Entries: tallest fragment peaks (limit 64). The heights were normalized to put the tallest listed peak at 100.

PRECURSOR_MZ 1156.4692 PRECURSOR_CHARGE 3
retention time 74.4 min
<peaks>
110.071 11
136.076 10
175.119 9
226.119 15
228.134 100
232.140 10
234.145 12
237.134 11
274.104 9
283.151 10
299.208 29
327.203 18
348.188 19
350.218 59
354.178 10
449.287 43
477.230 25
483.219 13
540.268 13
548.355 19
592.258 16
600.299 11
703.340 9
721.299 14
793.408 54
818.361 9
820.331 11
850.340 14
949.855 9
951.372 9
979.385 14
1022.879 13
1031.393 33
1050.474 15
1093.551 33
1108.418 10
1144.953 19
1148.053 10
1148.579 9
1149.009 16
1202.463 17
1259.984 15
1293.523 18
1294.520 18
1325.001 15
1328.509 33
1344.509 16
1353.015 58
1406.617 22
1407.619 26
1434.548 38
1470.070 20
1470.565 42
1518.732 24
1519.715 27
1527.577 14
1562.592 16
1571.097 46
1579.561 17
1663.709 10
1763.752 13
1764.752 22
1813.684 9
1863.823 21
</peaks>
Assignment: GGLVSDAYGEDDFSRPGGDEDGYEEEEDENSK (very high)
PTMs: none | Theoretical neutral mass: 3466.3717 Da | Precursor mass error: +4.1 ppm | Cleavages seen: 19 of 31 | From protein: SAP30-binding protein (Sap30bp, Q02614) | Protein's organism: Mus musculus | Stretches of unproven order: G1-L3, G9-E10, F13-R15, P16-D21, G22-Y23, S31-K32
Peaks accounted for: imm Y (136.076) | b3 (228.134) | y2 (234.145) | internal SDA (274.104) | a4 (299.208) | b4 (327.203) | y3 (348.188) | y4 (477.230) | y5 (592.258) | b7 (600.299) | y6 (721.299) | y7 (850.340) | y17²⁺ (949.855) | y8 (979.385) | y9 (1108.418) | y20²⁺ (1144.953) | y21²⁺ (1202.463) | y22²⁺ (1259.984) | y11 (1328.509) | y24-NH3²⁺ (1344.509) | y24²⁺ (1353.015) | y25²⁺ (1434.548) | y26²⁺ (1470.070) | y26²⁺ iso1 (1470.565) | y27²⁺ (1527.577) | y28-NH3²⁺ (1562.592) | y28²⁺ (1571.097) | b18-NH3 (1763.752) | b18-NH3 iso1 (1764.752)
Probable second peptide in the scan: VIHVVTSEMDNYEPGVYTEK, 2+, precursor 1155.56. Ions: b3 (350.218) | b4 (449.287) | y4 (540.268) | b5 (548.355) | y7 (793.408)

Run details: Species sampled: Mus musculus. Proteins were digested with trypsin. Peptides were fragmented with HCD and the spectra were recorded on Orbitrap Fusion Lumos.